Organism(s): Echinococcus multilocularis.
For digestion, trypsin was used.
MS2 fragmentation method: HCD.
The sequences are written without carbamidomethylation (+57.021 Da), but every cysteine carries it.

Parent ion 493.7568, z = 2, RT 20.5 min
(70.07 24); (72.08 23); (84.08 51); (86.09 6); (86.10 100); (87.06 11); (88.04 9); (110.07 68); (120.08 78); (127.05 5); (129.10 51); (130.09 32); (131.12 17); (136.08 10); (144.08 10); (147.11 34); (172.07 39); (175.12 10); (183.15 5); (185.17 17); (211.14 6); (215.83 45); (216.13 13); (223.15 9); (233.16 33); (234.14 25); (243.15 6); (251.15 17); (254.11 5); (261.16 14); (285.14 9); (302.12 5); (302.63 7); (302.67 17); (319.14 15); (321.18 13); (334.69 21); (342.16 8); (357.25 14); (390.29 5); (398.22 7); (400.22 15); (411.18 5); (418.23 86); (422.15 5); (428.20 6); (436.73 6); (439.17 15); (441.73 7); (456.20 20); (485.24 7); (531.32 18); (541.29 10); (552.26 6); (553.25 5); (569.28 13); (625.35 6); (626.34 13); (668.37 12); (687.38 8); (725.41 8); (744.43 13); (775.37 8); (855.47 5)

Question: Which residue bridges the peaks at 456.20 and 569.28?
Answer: The spacing of 113.08 matches leucine or isoleucine (L/I), whose residue mass is 113.08.

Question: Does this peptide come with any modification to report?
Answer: Nope.

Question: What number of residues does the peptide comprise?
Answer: Its length is 9 residues.

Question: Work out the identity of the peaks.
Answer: y1 +K 147.11, y2 +S 234.14, y3 +S 321.18, y4 +P 418.23, y5 +L 531.32, y6 +H 668.37, y6++ 334.69, y8++ +GF 436.73, b2 +NG 172.07, b3 +F 319.14, b4 +H 456.20, b5 +L 569.28, y1-H2O 129.10, y1-NH3 130.09, y2-H2O 216.13, y4-H2O 400.22, b3-NH3 302.12, b4-NH3 439.17, b5-NH3 552.26, a1 87.06, a2 144.08, a4 428.20, a5 541.29, parent-NH3++ 485.24, int. LP-CO 183.15, int. LP 211.14, int. HL-CO 223.15, int. HL 251.15, int. FH 285.14, int. GFH 342.16, int. FHL 398.22, Imm-P 70.07, Imm-K-NH3 84.08, Imm-L/I 86.10, Imm-H 110.07, Imm-F 120.08

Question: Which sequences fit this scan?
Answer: NGFHLPSSK
Certainty: confident, 99%

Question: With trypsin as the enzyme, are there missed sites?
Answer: Missed cleavages: none.